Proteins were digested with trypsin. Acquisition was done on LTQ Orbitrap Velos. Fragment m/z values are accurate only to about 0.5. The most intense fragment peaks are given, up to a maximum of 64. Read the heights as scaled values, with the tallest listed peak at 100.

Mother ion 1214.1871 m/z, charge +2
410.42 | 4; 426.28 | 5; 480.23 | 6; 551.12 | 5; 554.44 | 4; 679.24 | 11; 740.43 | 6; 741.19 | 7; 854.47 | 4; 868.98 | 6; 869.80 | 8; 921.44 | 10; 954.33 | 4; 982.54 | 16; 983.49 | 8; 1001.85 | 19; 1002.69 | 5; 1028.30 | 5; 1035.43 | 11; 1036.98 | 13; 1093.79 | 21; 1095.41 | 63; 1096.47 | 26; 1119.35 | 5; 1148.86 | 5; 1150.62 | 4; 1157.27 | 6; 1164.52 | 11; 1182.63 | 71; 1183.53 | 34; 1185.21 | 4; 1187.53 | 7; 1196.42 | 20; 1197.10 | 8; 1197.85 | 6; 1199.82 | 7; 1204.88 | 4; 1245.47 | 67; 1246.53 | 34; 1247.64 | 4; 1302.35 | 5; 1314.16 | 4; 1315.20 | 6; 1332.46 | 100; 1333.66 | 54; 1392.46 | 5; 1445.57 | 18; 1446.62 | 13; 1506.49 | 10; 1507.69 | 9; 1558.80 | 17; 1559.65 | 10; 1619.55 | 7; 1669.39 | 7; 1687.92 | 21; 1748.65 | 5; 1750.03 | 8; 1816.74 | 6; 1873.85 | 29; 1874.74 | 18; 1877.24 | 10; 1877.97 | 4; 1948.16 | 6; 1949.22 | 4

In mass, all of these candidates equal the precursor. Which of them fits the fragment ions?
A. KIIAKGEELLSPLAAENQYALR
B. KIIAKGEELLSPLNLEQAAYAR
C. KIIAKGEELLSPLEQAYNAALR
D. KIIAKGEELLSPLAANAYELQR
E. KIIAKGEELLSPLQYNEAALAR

Result: B, KIIAKGEELLSPLNLEQAAYAR. For the b and y ions, the match counts are 21 for A, 30 for B, 21 for C, 21 for D and 21 for E.

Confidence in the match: secure, 99%
Ions assigned: 480.23 y4 | 551.12 y5 +A | 679.24 y6 +Q | 921.44 y8 +LE | 1035.43 y9 +N | 1245.47 y11 +PL | 1332.46 y12 +S | 1445.57 y13 +L | 1558.80 y14 +L | 1687.92 y15 +E | 1816.74 y16 +E | 1873.85 y17 +G | 1036.98 y19^2+ +AK | 1093.79 y20^2+ +I | 426.28 b4 | 554.44 b5 +K | 740.43 b7 +GE | 982.54 b9 +EL | 1095.41 b10 +L | 1182.63 b11 +S | 1877.24 b17 | 1948.16 b18 +A | 1164.52 b11-H2O | 954.33 a9 | 983.49 b9 isotope | 1096.47 b10 isotope | 1183.53 b11 isotope | 1246.53 y11 isotope | 1446.62 y13 isotope | 1559.65 y14 isotope | 1874.74 y17 isotope | 1949.22 b18 isotope